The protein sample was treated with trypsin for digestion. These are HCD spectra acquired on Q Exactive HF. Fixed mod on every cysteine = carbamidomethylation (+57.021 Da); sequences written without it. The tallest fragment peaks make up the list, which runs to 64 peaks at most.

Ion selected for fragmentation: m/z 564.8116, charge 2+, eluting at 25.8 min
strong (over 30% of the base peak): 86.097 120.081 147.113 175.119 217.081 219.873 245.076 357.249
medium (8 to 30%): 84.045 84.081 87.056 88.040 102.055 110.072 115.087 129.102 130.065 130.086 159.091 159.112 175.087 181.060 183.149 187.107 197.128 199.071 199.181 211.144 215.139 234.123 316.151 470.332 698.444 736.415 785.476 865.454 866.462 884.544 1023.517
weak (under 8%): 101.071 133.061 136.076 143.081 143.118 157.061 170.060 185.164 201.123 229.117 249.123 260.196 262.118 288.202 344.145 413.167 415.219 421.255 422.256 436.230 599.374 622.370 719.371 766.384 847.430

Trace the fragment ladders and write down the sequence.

Converting the precursor at m/z 564.8116 (2+) to neutral mass gives 1127.609 Da.

y-ion series, C-terminus onward, starting at 19.018 (water plus a proton):
y1 147.113: +128.095 = K
y2 260.196: +113.083 = L/I
y3 357.249: +97.053 = P
y4 470.332: +113.083 = L/I
y5 599.374: +129.042 = E
y6 698.444: +99.070 = V
y7 785.476: +87.032 = S
y8 884.544: +99.068 = V
Gap from the last y ion to MH+: 244.07 = a gap, perhaps D + E, or M(+15.99) + P

The b-ion series, read from the N-terminus, with a start of 1.007 (one proton):
b2 245.076: +244.069 = a gap, perhaps D + E, or M(+15.99) + P
b3 344.145: +99.069 = V

So far the sequence reads [244.069 Da]VSVELPLK, with masses in place of the unread parts. L is written for L/I.

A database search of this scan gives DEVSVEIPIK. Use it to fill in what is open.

DE weighs 244.070, for the gap of 244.069.
Its calculated mass is 1127.607 Da, and the precursor gives 1127.609.

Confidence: 99%
Matched peaks: 147.113 is y1, 260.196 is y2, 357.249 is y3, 470.332 is y4, 599.374 is y5, 698.444 is y6, 785.476 is y7, 884.544 is y8, 245.076 is b2, 344.145 is b3, 129.102 is y1-H2O, 130.086 is y1-NH3, 413.167 is b4-H2O, 88.040 is a1, 217.081 is a2, 316.151 is a3, 159.112 is VS-CO internal, 183.149 is IP-CO internal, 187.107 is VS internal, 201.123 is EV-CO internal, 211.144 is IP internal, 229.117 is EV internal, 415.219 is EVSV internal, 84.045 is imm(E-H2O), 84.081 is imm(K-NH3), 86.097 is imm(L/I), 102.055 is imm(E)